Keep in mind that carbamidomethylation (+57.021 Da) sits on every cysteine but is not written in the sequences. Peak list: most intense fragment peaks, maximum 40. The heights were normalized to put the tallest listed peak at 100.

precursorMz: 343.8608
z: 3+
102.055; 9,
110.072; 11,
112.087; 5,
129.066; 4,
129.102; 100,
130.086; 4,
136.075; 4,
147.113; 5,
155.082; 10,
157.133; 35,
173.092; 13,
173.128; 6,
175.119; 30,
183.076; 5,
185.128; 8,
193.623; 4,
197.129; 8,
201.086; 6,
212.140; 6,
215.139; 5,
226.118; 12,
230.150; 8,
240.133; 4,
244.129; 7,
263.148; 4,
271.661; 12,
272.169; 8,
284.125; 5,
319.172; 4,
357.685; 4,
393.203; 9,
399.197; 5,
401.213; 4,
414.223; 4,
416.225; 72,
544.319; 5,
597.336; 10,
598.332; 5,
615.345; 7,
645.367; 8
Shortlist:
1. ALEATKPGSR 0.99
Mods: none; Chemical formula: C43H76N14O15; Bond coverage: 6 of 9; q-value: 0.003; From protein: Disulfide isomerase (NCU06344, Q7S9W2); Location: 159-168; Measured neutral mass: 1028.561 Da
Assigned peaks: imm. E 102.055, imm. R-NH3 112.087, a2 157.133, y1 175.119, b2 185.128, y3 319.172, y4-NH3 399.197, y8-H2O(2+) 414.223, y4 416.225, y5 544.319, y6 645.367

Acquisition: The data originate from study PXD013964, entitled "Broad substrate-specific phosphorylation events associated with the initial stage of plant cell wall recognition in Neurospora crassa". The sample is from Neurospora crassa. Experimental condition: strain: FGSC 2489; genotype: wild type; medium: Vogel's salts, pre-grown on 2% sucrose; treatment: glucomannodextrins; dose: 2 mM; time: 2 minute. The proteins were cleaved with trypsin. Spectrometer: Q Exactive.